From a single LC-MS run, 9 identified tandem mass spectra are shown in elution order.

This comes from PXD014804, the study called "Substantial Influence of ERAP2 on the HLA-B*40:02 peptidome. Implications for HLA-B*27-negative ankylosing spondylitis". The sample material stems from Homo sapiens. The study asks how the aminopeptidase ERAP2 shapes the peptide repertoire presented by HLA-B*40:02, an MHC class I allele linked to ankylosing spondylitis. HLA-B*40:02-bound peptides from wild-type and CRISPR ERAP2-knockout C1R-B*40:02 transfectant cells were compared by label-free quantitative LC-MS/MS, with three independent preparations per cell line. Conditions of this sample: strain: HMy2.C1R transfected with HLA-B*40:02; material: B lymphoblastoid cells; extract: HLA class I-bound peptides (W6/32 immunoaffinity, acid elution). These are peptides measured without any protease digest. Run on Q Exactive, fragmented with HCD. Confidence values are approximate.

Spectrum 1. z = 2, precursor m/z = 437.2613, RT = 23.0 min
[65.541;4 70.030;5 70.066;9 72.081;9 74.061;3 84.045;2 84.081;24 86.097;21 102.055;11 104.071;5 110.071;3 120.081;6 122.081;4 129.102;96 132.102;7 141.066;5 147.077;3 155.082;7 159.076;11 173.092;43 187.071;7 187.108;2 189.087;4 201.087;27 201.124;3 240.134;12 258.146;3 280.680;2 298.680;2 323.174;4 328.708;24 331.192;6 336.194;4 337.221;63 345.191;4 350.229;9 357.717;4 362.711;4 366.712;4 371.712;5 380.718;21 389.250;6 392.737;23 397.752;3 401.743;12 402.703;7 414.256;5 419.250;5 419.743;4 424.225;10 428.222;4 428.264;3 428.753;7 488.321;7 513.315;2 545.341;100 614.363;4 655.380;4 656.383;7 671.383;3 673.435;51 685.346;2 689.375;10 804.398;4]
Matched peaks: y1 132.102 | y3 389.250 | y4 488.321 | y5 545.341 | y6 673.435 | y6 2+ 337.221 | y7 2+ 401.743 | b2 201.087 | b7 2+ 371.712 | y6-NH3 2+ 328.708 | y7-H2O 2+ 392.737 | b7-H2O 2+ 362.711 | a2 173.092 | internal EK-H2O 240.134 | internal EK 258.146 | immonium V 72.081 | immonium T 74.061 | immonium E-H2O 84.045 | immonium K-NH3 84.081 | immonium L/I 86.097 | immonium E 102.055
Candidate: AEKGVRTL
Confidence in the match: 0.99
Explained intensity: 59%
Backbone bonds with an ion: 6 of 7
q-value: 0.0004
Neutral mass: 872.508 Da

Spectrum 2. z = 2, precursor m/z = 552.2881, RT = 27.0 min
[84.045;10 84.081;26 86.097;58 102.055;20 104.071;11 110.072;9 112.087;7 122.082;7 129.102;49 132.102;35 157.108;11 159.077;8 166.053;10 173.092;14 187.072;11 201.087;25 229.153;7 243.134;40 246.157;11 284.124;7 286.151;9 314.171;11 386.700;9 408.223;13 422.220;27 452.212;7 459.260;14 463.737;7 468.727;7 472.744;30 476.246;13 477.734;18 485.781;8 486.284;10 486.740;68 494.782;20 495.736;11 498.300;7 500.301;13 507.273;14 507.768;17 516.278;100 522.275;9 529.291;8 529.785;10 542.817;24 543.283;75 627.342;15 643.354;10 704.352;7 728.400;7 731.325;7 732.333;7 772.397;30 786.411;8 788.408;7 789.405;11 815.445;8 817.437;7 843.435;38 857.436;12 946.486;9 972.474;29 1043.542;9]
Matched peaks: y1 132.102 | y7 789.405 | y8 2+ 459.260 | b2 187.072 | b6 643.354 | b7 772.397 | b7 2+ 386.700 | b8 843.435 | b8 2+ 422.220 | b9 972.474 | b9 2+ 486.740 | y2-H2O 243.134 | y3-H2O 314.171 | b9-H2O 2+ 477.734 | a2 159.077 | precursor-H2O 2+ 543.283 | internal TA 173.092 | internal AE 201.087 | immonium E-H2O 84.045 | immonium K-NH3 84.081 | immonium L/I 86.097 | immonium E 102.055 | immonium R-NH3 112.087
Candidate: GEKRTAEAEL
Confidence in the match: 0.99
Explained intensity: 51%
Backbone bonds with an ion: 6 of 9
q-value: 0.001
Neutral mass: 1102.562 Da

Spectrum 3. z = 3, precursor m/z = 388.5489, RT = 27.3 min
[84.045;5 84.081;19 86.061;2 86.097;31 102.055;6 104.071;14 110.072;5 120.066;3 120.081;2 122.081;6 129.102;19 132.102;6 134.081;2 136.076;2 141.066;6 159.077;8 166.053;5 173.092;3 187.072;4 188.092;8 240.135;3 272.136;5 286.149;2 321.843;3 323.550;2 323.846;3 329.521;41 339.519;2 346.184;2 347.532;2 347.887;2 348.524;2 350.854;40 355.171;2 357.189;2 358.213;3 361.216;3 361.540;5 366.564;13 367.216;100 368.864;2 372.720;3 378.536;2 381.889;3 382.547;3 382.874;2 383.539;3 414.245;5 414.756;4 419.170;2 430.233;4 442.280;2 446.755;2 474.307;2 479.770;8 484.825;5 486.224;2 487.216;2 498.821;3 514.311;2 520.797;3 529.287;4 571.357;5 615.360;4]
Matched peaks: y1 132.102 | y7 2+ 446.755 | b2 272.136 | b3 419.170 | y3-NH3 358.213 | y4-NH3 514.311 | y5-NH3 615.360 | y7-CH4SO 2+ 414.756 | b3-CH4SO 355.171 | precursor-CH4SO 3+ 367.216 | precursor-H2O 3+ 382.547 | precursor-NH3 3+ 382.874 | immonium L/I 86.097
Candidate: RDM[+15.9949]ITRRSL
Confidence in the match: 0.90
Explained intensity: 36%
Backbone bonds with an ion: 3 of 8
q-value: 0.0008
Neutral mass: 1162.625 Da

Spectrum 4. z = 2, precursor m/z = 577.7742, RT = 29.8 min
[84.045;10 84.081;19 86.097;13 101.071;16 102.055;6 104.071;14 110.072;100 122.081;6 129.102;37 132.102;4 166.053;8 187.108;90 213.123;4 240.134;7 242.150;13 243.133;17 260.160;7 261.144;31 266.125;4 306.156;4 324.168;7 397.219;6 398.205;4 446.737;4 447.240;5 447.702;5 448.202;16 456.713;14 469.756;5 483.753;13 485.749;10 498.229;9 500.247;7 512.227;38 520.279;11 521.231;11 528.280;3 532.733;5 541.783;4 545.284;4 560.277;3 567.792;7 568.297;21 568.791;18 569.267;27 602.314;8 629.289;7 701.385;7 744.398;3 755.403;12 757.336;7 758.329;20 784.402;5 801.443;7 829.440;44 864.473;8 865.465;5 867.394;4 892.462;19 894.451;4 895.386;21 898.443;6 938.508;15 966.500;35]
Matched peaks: y1 132.102 | y2 260.160 | y3 397.219 | b5 629.289 | b6 758.329 | b7 895.386 | b7 2+ 448.202 | b8 2+ 512.227 | y2-H2O 242.150 | y2-NH3 243.133 | b2-H2O 240.134 | a7 867.394 | precursor-NH3 2+ 569.267 | immonium E-H2O 84.045 | immonium K-NH3 84.081 | immonium L/I 86.097 | immonium Q 101.071 | immonium E 102.055 | immonium H 110.072
Candidate: KEENQEHQL
Confidence in the match: 0.99
Explained intensity: 39%
Backbone bonds with an ion: 4 of 8
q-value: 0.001
Neutral mass: 1153.534 Da

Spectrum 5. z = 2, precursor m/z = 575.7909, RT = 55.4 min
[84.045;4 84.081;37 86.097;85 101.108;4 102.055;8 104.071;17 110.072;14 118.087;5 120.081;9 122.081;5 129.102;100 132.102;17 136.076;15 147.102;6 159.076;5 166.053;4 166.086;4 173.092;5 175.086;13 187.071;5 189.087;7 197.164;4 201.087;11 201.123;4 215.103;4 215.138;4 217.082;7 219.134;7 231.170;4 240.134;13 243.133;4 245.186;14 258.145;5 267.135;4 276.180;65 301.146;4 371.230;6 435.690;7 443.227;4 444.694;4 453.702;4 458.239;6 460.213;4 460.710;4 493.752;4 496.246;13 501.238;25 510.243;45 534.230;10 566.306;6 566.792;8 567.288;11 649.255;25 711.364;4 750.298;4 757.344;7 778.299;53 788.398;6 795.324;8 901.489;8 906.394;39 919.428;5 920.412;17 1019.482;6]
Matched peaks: y1 132.102 | y2 245.186 | b4 534.230 | b5 649.255 | b6 778.299 | b7 906.394 | b7 2+ 453.702 | b8 1019.482 | b8 2+ 510.243 | b7-H2O 2+ 444.694 | b8-H2O 2+ 501.238 | internal EK-H2O 240.134 | internal EK 258.145 | internal EKI 371.230 | immonium E-H2O 84.045 | immonium K-NH3 84.081 | immonium L/I 86.097 | immonium K 101.108 | immonium E 102.055 | immonium F 120.081
Candidate: RDFDDEKIL
Confidence in the match: 0.99
Explained intensity: 48%
Backbone bonds with an ion: 5 of 8
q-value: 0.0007
Neutral mass: 1149.567 Da

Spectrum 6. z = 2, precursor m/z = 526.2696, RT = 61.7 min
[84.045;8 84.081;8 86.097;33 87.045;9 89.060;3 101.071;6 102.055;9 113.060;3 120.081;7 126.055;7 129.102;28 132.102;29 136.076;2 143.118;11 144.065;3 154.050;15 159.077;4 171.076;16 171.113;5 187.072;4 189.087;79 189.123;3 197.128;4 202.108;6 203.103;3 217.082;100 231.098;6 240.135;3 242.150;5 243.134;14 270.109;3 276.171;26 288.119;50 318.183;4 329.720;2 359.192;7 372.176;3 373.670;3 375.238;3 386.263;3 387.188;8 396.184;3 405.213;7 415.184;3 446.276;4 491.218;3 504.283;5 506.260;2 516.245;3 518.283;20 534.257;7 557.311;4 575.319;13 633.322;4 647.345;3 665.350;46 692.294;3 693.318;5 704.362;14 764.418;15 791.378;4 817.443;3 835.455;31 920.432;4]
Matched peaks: y1 132.102 | y4 518.283 | y5 665.350 | y6 764.418 | y7 835.455 | b2 217.082 | b3 288.119 | b4 387.188 | b5 534.257 | b8 920.432 | y2-H2O 243.134 | y3-H2O 372.176 | y5-H2O 647.345 | y7-H2O 817.443 | b3-H2O 270.109 | b5-H2O 516.245 | a2 189.087 | a4 359.192 | a5 506.260 | internal AV-CO 143.118 | internal AV 171.113 | internal FK 276.171 | internal AVF 318.183 | internal VFK 375.238 | internal FKE 405.213 | internal AVFK 446.276 | internal VFKE 504.283 | immonium E-H2O 84.045 | immonium K-NH3 84.081 | immonium L/I 86.097 | immonium E 102.055 | immonium F 120.081
Candidate: SEAVFKEEL
Confidence in the match: 0.99
Explained intensity: 74%
Backbone bonds with an ion: 5 of 8
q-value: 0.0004
Neutral mass: 1050.525 Da

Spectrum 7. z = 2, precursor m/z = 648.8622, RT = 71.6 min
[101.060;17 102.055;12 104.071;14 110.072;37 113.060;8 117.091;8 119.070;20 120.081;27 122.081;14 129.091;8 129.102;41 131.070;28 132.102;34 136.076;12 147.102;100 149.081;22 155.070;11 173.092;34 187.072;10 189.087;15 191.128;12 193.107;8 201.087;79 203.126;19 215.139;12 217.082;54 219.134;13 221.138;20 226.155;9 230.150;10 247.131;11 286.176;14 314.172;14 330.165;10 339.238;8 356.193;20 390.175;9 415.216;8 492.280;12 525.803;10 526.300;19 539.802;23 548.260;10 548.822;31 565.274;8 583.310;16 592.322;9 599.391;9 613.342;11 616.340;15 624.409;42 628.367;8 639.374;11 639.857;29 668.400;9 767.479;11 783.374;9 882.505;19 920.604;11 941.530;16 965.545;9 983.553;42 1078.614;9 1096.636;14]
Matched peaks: y1 132.102 | y2 219.134 | y3 356.193 | y5 526.300 | y7 767.479 | y8 882.505 | y9 983.553 | y9 2+ 492.280 | y10 1096.636 | y10 2+ 548.822 | y11 2+ 613.342 | b2 201.087 | b3 314.172 | b4 415.216 | b9 941.530 | b10 2+ 539.802 | b11 2+ 583.310 | y9-H2O 965.545 | a2 173.092 | a3 286.176 | precursor-H2O 2+ 639.857 | internal TD-CO 189.087 | internal IT 215.139 | internal TD 217.082 | internal ITD 330.165 | immonium E 102.055 | immonium H 110.072
Candidate: AEITDKLGLHSL
Confidence in the match: 0.99
Explained intensity: 50%
Backbone bonds with an ion: 9 of 11
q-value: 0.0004
Neutral mass: 1295.710 Da

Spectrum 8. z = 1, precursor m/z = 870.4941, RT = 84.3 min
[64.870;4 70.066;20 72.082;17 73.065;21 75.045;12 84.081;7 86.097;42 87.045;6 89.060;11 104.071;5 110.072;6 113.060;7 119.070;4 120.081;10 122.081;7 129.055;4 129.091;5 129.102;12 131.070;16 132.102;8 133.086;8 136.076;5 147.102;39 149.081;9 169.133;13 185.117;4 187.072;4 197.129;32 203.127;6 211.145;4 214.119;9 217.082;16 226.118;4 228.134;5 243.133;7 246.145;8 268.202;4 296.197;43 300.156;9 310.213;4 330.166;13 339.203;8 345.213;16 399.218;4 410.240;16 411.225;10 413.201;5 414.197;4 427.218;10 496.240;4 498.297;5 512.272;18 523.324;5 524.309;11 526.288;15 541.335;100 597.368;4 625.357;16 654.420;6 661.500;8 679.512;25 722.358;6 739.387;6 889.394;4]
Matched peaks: y1 132.102 | y2 246.145 | y3 345.213 | y5 541.335 | y6 654.420 | b2 217.082 | b3 330.166 | b4 427.218 | b5 526.288 | b6 625.357 | y2-H2O 228.134 | y5-NH3 524.309 | internal PVV 296.197 | internal IPV 310.213 | internal PVVN 410.240 | immonium P 70.066 | immonium V 72.082 | immonium L/I 86.097
Candidate: SEIPVVNL
Confidence in the match: 0.90
Explained intensity: 47%
Backbone bonds with an ion: 6 of 7
Neutral mass: 869.487 Da

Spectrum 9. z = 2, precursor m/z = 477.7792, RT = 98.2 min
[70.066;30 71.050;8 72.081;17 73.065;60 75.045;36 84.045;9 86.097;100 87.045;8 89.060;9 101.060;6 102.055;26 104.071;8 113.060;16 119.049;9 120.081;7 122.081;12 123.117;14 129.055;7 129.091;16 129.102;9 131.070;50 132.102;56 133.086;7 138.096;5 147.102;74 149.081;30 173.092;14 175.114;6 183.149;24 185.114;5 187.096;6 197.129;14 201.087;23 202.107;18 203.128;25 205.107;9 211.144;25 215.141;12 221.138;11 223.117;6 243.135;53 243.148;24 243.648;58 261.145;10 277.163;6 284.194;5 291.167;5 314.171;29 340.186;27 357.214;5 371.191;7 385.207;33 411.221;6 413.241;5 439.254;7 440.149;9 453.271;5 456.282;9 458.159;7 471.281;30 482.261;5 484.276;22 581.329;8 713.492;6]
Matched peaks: y1 132.102 | y2 261.145 | y4 471.281 | b2 201.087 | b3 314.171 | b4 385.207 | b5 484.276 | b6 581.329 | y2-H2O 243.135 | y4-H2O 453.271 | a2 173.092 | a4 357.214 | a5 456.282 | internal LAV 284.194 | internal PIE 340.186 | internal ELAV 413.241 | internal VPIE 439.254 | immonium P 70.066 | immonium V 72.081 | immonium E-H2O 84.045 | immonium L/I 86.097 | immonium E 102.055
Candidate: AELAVPIEL
Confidence in the match: 0.99
Explained intensity: 43%
Backbone bonds with an ion: 7 of 8
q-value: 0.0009
Neutral mass: 953.544 Da